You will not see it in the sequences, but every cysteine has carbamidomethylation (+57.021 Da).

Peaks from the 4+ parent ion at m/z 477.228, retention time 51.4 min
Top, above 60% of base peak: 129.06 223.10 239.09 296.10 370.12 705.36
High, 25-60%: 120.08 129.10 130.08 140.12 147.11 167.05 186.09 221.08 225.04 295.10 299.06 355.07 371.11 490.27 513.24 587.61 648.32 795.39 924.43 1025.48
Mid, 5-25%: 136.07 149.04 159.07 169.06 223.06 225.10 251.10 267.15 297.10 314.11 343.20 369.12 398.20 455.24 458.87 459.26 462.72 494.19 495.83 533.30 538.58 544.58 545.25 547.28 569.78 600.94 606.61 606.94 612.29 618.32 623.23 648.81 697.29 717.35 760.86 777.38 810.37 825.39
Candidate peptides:
- AGQESHSAITEFDRTEK | 0.99
Molecular formula: C79H124N24O31 | Calculated mass: 1904.8864 Da | Cleavages seen: 14 of 16 | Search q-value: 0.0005 | Measured neutral mass: 1904.883 Da | Stretches of unproven order: R14-E16
Peak assignments:
129.06	b2
795.39	y6
1025.48	y8
924.43	y7
147.11	y1
120.08	imm F
129.10	y1-H2O
648.32	y5
513.24	y8++
130.08	y1-NH3
717.35	y12++
648.81	y11++
612.29	y16+++
398.20	y6++
697.29	b7
760.86	y13++
569.78	y9++
825.39	y14++
777.38	y6-H2O
533.30	y4
267.15	y4++
462.72	y7++

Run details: Sample conditions: organism: Nicotiana benthamiana. Protease: trypsin. Fragmentation: HCD; instrument: Orbitrap Exploris 480.